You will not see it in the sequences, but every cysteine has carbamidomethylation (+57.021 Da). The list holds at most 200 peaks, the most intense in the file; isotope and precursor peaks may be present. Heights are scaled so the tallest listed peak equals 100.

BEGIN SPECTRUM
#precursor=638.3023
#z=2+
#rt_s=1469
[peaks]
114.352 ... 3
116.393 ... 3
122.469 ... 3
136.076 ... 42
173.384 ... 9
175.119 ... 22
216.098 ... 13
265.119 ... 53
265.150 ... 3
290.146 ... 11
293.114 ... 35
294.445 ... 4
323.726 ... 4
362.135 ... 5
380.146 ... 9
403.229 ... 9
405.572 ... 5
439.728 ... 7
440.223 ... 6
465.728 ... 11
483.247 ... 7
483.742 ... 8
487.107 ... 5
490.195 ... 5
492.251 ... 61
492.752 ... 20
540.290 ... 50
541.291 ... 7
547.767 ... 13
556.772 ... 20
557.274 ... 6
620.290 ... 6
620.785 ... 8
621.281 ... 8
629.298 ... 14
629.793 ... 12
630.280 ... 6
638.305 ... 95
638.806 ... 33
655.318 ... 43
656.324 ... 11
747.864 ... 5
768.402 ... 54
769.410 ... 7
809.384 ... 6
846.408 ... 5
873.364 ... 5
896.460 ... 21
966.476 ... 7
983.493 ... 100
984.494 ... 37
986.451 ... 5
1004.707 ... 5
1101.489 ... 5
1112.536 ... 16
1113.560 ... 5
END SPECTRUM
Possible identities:
1. YESQLDHLDR - almost certain, 99%
Molecular formula: C54H82N16O20; Monoisotopic mass: 1274.5891 Da; Intensity explained: 87%; Bonds covered: 9 of 9; Peptide ends: one end was not made by the enzyme; Residues whose order the peaks leave open: none
Annotation: imm. Y at 136.08, y1 at 175.12, internal SQ at 216.10, a2 at 265.12, y2 at 290.15, b2 at 293.11, b3-H2O at 362.14, b3 at 380.15, y3 at 403.23, y7-H2O^2 at 439.73, y7-NH3^2 at 440.22, y8-H2O^2 at 483.25, b4-H2O at 490.20, y8^2 at 492.25, y8^2 iso1 at 492.75, y4 at 540.29, y4 iso1 at 541.29, y9-H2O^2 at 547.77, y9^2 at 556.77, y9^2 iso1 at 557.27, prec-H2O^2 at 629.30, prec^2 at 638.31, prec^2 iso1 at 638.81, y5 at 655.32, y5 iso1 at 656.32, y6 at 768.40, y6 iso1 at 769.41, y7 at 896.46, y8-NH3 at 966.48, y8 at 983.49, y8 iso1 at 984.49, b8 at 986.45, b9 at 1101.49, y9 at 1112.54

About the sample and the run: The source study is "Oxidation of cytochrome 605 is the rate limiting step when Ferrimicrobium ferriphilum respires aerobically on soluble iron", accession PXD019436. Material from Ferrimicrobium acidiphilum DSM 19497 was analysed. The sample: strain: DSM 19497; material: cells. Proteolysis: trypsin. The instrument was Orbitrap Fusion, and the fragmentation method was HCD.